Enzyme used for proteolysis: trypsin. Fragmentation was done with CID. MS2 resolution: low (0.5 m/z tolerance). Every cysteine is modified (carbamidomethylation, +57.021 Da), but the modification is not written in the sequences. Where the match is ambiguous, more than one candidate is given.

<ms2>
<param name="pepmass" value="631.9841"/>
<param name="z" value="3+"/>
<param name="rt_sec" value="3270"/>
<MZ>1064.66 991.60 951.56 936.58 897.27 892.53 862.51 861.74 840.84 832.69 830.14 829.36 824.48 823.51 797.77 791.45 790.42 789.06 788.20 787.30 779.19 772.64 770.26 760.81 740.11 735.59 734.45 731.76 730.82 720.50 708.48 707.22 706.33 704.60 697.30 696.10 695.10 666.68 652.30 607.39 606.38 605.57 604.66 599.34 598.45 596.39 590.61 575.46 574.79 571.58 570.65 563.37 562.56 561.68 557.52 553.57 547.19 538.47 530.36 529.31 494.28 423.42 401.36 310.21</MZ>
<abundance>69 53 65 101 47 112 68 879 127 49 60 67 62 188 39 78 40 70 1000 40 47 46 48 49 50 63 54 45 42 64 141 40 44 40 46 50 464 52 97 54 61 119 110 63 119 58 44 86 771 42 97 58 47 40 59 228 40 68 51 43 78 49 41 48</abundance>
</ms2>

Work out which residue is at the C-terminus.
Lysine, i.e. K.

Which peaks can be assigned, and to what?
{"y5": 605.57, "y6 +D": 720.50, "y7 +A": 791.45, "y8 +T": 892.53, "y9 +V": 991.60, "y13++": 695.10, "y14++ +W": 788.20, "y15++ +M(+15.99)": 861.74, "y15+++": 574.79, "y16+++ +A": 598.45, "b5": 563.37, "b7 +NL": 790.42, "y5 13C": 606.38}

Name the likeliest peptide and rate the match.
TAM(+15.99)WGNLLVTADNSKEK 99%

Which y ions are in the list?
y5, y6, y7, y8, y9, y13, y14, y15 and y16.

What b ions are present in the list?
b5 and b7.